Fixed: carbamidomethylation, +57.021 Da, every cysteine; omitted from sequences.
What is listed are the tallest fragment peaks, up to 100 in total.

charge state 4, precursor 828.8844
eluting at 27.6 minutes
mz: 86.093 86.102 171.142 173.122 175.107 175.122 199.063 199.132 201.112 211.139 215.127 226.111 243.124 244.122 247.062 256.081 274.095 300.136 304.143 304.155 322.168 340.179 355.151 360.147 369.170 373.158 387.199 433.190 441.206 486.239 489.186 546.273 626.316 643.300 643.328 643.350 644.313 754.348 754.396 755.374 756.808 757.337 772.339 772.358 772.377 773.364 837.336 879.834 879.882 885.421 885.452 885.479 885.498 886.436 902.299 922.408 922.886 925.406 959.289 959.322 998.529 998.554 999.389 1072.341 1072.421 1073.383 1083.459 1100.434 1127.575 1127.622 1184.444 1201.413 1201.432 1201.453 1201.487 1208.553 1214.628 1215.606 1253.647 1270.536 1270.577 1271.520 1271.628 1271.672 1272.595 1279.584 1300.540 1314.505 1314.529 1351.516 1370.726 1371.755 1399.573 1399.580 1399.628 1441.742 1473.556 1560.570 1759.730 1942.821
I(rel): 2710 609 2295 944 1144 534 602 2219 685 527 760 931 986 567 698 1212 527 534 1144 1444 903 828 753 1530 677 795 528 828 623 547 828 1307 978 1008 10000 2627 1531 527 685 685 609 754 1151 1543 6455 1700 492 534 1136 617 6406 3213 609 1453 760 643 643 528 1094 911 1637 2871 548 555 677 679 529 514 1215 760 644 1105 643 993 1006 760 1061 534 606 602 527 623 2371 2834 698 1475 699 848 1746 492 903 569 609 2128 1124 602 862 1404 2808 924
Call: VVSDDCSTHEGIEITDIAVGSELIEPLEER 90%
Modified residues: only the fixed ones; Formula: C139H226N36O55S; Theoretical neutral mass: 3311.5715 Da; Error: -19.0 ppm; Matched intensity: 23%; Backbone bonds with an ion: 12 of 29; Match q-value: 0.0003; Residues the ladder does not order: V1-I12, E13-D16, P26-E29
Interpreted peaks: 772.377 y6 | 885.479 y7 | 998.554 y8 | 643.350 y5 | 1271.628 y11 | 998.529 y18-NH3^2 | 1127.575 y9 | 879.882 b16^2 | 1214.628 y10 | 626.316 y5-NH3 | 322.168 y5^2 | 1370.726 y12 | 1300.540 b12 | 1253.647 y11-H2O | 1441.742 y13 | 175.122 y1

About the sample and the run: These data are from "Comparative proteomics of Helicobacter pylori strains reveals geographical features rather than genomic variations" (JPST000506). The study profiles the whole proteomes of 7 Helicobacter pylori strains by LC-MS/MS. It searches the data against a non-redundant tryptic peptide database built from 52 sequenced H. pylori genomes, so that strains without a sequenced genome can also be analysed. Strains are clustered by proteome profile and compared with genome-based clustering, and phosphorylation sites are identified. Conditions of this sample: organism: Helicobacter pylori. The digestion used trypsin.